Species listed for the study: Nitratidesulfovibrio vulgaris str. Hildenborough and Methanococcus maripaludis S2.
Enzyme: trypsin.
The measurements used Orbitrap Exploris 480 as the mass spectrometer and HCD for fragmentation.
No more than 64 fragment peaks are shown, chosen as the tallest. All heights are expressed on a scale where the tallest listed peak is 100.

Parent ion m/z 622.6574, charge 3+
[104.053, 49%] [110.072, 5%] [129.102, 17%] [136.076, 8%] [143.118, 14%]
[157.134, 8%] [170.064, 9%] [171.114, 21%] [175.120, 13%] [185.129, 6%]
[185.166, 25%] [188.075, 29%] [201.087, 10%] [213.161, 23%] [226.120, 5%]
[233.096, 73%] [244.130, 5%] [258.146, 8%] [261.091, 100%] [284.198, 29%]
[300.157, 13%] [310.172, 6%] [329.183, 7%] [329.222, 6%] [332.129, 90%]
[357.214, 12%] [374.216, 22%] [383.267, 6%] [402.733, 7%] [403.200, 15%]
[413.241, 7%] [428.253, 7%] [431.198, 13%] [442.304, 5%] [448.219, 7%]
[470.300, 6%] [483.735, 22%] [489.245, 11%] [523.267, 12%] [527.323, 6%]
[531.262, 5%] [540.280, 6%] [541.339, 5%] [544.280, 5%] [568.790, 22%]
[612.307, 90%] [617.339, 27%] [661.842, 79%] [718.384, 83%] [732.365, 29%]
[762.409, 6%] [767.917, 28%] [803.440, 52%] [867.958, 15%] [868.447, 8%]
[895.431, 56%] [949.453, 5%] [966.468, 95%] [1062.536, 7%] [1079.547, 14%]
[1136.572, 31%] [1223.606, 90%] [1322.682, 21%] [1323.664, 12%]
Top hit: MEAVLVSGIAYDKDQAR [firm]
Chemical formula: C80H132N22O27S
Precursor mass error: +8.1 ppm
Intensity explained: 89%
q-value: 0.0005
Neutral mass: 1864.950 Da
Termini: one end was not made by the enzyme
Residues the ladder does not order: Q15-A16
Interpreted peaks: 104.053 = immonium M, 136.076 = immonium Y, 143.118 = internal AV-CO, 157.134 = internal IA-CO, 171.114 = internal AV, 175.120 = y1, 185.129 = internal IA, 185.166 = internal VL-CO, 201.087 = internal EA, 213.161 = internal VL, 233.096 = a2, 244.130 = internal DK, 258.146 = internal SGI, 261.091 = b2, 284.198 = internal AVL, 300.157 = internal EAV, 329.183 = internal SGIA, 332.129 = b3, 357.214 = internal LVSG, 374.216 = y3, 383.267 = internal AVLV, 403.200 = a4, 413.241 = internal EAVL, 431.198 = b4, 448.219 = y7++, 483.735 = y8++, 489.245 = y4, 540.280 = y9++, 544.280 = b5, 568.790 = y10++, 612.307 = y11++, 617.339 = y5, 661.842 = y12++, 718.384 = y13++, 732.365 = y6, 767.917 = y14++, 803.440 = y15++, 867.958 = y16++, 895.431 = y7, 966.468 = y8, 1079.547 = y9, 1136.572 = y10, 1223.606 = y11, 1322.682 = y12